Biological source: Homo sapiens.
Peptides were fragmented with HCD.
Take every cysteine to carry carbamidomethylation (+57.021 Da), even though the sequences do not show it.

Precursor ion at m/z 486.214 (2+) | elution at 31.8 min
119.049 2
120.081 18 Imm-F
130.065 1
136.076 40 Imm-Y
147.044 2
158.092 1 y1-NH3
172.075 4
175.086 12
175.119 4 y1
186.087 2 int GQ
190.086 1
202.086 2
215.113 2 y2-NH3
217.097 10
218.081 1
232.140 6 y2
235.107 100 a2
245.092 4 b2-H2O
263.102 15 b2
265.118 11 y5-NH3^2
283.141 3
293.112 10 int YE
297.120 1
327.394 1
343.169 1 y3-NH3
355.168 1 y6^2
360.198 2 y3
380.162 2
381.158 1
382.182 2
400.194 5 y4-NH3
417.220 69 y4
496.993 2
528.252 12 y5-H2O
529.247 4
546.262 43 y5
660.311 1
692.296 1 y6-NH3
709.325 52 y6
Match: DFYEGQGR - almost certain
Modifications: none
Matched intensity: 89%
Precursor neutral mass: 970.413 Da